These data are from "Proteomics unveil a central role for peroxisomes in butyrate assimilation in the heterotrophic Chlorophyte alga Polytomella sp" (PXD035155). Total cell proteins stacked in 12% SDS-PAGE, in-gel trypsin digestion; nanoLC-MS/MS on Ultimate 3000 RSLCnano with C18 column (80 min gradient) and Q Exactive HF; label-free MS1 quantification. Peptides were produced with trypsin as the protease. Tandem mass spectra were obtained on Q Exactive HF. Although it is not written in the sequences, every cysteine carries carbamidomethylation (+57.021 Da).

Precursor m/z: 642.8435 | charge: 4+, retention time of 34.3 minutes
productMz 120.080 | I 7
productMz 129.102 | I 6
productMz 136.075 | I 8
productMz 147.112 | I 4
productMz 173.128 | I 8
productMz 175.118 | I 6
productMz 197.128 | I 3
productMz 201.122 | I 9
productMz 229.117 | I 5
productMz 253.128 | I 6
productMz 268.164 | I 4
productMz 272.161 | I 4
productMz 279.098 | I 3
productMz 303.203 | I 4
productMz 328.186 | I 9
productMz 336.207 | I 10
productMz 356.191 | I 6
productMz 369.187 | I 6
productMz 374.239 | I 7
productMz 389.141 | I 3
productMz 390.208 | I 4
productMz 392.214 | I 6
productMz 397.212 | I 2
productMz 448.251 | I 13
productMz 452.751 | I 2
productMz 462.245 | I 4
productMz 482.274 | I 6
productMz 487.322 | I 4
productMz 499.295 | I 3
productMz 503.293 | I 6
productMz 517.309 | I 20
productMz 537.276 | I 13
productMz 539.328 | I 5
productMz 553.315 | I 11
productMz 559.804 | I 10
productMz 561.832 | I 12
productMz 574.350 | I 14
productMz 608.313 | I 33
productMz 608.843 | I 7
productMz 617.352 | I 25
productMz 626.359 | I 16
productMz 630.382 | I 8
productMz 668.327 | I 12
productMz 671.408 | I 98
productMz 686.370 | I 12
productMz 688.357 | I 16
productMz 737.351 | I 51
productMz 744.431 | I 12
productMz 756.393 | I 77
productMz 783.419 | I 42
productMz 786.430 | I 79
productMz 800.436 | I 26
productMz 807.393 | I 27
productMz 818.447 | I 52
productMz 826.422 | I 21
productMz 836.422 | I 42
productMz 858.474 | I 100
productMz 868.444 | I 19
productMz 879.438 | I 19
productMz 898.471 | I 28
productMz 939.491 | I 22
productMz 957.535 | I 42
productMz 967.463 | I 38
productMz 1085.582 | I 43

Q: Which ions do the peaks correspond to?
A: 147.112 = y1+ +K; 303.203 = y3+ +GV; 374.239 = y4+ +A; 487.322 = y5+ +I; 574.350 = y6+ +S; 671.408 = y7+ +P; 336.207 = y7++; 786.430 = y8+ +D; 369.187 = b3+ +RPD; 482.274 = b4+ +I; 448.251 = b8++; 553.315 = b10++ +PL; 617.352 = b11++ +Q; 756.393 = b13++ +YD; 129.102 = y1-H2O+; 608.843 = b11-NH3++; 826.422 = b15-H2O++; 268.164 = internal-GPL; 272.161 = internal-ASI; 136.075 = Imm-Y

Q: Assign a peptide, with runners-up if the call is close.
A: RPDIKVEGPLQYDASIDPSIAGVK
Posterior probability: 0.99

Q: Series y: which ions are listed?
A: y1, y3, y4, y5, y6, y7 and y8.

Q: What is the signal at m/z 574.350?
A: The annotation at m/z 574.350 is y6+, which stands for the last 6 residues (SIAGVK), charge 1+.